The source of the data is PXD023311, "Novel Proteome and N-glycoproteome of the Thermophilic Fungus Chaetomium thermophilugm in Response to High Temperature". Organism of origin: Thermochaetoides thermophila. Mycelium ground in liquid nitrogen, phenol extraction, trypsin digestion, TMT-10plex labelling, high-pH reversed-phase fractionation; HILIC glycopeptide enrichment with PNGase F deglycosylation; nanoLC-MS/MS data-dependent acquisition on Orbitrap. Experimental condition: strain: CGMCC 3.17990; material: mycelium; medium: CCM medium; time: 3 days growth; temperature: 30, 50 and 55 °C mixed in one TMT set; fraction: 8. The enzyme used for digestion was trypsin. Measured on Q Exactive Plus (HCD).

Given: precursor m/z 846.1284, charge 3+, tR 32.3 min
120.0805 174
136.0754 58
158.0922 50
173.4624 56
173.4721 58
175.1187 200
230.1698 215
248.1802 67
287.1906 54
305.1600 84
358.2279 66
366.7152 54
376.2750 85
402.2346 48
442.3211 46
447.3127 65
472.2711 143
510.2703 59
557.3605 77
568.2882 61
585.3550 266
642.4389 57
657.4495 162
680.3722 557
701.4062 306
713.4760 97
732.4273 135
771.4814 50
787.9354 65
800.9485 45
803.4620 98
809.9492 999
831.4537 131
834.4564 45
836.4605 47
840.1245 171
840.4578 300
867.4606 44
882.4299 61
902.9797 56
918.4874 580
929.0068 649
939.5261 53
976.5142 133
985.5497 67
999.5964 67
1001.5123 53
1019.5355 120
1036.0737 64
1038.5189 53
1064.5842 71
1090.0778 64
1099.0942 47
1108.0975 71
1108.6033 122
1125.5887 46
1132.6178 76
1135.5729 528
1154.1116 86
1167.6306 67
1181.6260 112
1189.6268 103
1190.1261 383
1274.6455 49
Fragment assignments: F immonium = 120.08, y_1-NH3 = 158.09, y_1 = 175.12, tag ion = 230.17, b_1 = 287.19, y_2-NH3 = 305.16, b_2 = 358.23, b_3 = 472.27, a_4 = 557.36, y_11(2+) = 568.29, b_4 = 585.36, y_6 = 680.37, b_11(2+) = 701.41, b_5 = 732.43, y_15-H2O(2+) = 800.95, b_6 = 803.46, y_15(2+) = 809.95, prec-H2O(3+) = 840.12, prec-NH3(3+) = 840.46, y_16(2+) = 867.46, y_8 = 882.43, y_17(2+) = 902.98, b_7 = 918.49, b_16(2+) = 929.01, y_18(2+) = 976.51, b_17(2+) = 985.55, b_8 = 1019.54, b_18(2+) = 1036.07, y_10 = 1038.52, b_19(2+) = 1064.58, y_20(2+) = 1090.08, b_20-H2O(2+) = 1099.09, b_20(2+) = 1108.10, b_20(2+) iso1 = 1108.60, y_21(2+) = 1125.59, b_9 = 1132.62, y_11 = 1135.57, b_21(2+) = 1181.63, y_12-NH3 = 1274.65
Possible identities:
* [+229.1629]-GANIFADTLLRPGVSDLTGSFR - 99%
Modifications: a TMT 6/10/11-plex tag on the N-terminus
Elemental formula: C110[13C]4H183N30[15N]O34
Calculated monoisotopic mass: 2535.3648 Da
Mass error: -0.6 ppm
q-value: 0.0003
Species: Chaetomium thermophilum